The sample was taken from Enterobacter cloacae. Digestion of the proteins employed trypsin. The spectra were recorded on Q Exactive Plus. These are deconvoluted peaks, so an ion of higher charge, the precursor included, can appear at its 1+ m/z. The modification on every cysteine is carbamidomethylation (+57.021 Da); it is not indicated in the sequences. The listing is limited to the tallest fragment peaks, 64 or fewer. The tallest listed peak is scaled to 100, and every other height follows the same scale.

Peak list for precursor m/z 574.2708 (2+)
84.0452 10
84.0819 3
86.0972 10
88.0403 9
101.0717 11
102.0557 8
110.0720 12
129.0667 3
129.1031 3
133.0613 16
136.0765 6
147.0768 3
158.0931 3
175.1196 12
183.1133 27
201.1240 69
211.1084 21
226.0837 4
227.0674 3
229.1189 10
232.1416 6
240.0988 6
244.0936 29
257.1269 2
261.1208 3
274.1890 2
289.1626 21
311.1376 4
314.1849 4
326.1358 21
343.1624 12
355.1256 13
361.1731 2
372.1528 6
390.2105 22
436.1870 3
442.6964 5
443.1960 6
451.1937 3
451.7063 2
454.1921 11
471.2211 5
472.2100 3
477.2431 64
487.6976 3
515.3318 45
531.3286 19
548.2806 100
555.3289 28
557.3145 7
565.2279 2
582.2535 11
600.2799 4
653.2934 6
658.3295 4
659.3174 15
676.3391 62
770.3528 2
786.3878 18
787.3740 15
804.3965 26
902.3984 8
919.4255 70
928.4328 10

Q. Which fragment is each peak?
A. {"y1 +R": 175.1196, "y2 +G": 232.1416, "y3 +G": 289.1626, "y4 +T": 390.2105, "y5 +S": 477.2431, "y6 +A": 548.2806, "y7 +Q": 676.3391, "y8 +Q": 804.3965, "y9 +D": 919.4255, "b2 +EV": 229.1189, "b4 +DQ": 472.2100, "y1-NH3": 158.0931, "y7-H2O": 658.3295, "y7-NH3": 659.3174, "y8-H2O": 786.3878, "y8-NH3": 787.3740, "y9-NH3": 902.3984, "y9-NH3^2+": 451.7063, "b2-H2O": 211.1084, "b3-H2O": 326.1358, "b4-H2O": 454.1921, "b5-H2O": 582.2535, "b6-H2O": 653.2934, "a1": 102.0557, "a2": 201.1240, "int(DQ)": 244.0936, "int(QQ)": 257.1269, "int(VDQ)": 343.1624, "int(DQQ)": 372.1528, "int(VDQQ)": 471.2211, "immonium E-H2O": 84.0452, "immonium D": 88.0403, "immonium Q": 101.0717}

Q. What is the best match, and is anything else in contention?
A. EVDQQASTGGR
Confidence: near certain, 99%

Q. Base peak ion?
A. Peak at m/z 548.2806, assigned y6: the last 6 residues (ASTGGR), charge 1+.

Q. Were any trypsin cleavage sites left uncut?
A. Missed sites: 0.